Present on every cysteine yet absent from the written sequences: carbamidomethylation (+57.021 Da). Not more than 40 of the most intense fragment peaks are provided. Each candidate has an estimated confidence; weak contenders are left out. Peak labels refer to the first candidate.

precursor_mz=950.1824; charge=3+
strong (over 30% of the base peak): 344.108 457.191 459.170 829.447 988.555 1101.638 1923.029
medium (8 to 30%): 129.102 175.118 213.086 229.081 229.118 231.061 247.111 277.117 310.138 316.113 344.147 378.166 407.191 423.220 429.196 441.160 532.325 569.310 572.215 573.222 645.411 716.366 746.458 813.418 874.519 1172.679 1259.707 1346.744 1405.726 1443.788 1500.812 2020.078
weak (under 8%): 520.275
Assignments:
175.118,y1
213.086,PD internal
229.118,VE internal
310.138,PPD internal
407.191,PPPD internal
423.220,PPDL internal
520.275,PPPDL internal
532.325,y4
569.310,b5-18
645.411,y5
716.366,b6
746.458,y6
829.447,b7
874.519,y7
988.555,y8
1101.638,y9
1172.679,y10
1259.707,y11
1346.744,y12
1405.726,b13
1443.788,y13
1500.812,y14
1923.029,y18
2020.078,y19
First choice: LMDKVELPPPDLGPSSALNQTLMLLR (0.99)
Formula: C126H214N32O38S2
Calculated mass: 2847.5238 Da
Matched intensity: 50%
Cleavages seen: 15 of 25
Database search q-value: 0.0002
Precursor neutral mass: 2847.525 Da
Order not shown by the fragments: L1-E6, P9-L12, M23-L25

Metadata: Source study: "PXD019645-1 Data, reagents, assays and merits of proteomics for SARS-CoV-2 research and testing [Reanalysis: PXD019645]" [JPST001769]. Digestion protease: trypsin. Data were collected on Orbitrap Fusion Lumos.